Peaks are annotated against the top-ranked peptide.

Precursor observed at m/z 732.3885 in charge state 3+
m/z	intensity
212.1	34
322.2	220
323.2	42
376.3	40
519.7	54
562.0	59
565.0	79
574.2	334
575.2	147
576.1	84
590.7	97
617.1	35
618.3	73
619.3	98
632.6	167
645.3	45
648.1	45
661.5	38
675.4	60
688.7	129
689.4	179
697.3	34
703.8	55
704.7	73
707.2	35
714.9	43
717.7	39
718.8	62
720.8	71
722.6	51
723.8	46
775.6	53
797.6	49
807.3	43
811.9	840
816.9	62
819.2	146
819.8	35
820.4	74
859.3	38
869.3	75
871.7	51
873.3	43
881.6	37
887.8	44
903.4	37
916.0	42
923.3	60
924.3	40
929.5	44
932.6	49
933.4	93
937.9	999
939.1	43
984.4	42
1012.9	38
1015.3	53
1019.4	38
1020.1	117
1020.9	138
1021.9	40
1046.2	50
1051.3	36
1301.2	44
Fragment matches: no assignments
Call: not identified
Neutral mass: 2194.144 Da

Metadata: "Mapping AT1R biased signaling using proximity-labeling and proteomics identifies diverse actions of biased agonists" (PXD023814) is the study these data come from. The biological source of the sample is Homo sapiens. Sample details: material: cells (streptavidin-enriched proximity-labeled proteins); genotype: doxycycline-inducible AT1R-APEX overexpression; extract: biotin-streptavidin enrichment; method: TMT multiplexed labeling, Orbitrap. Peptides were produced with trypsin as the protease. The peptide ions were fragmented by CID. Low-resolution MS/MS; allow 0.5 m/z on fragment masses.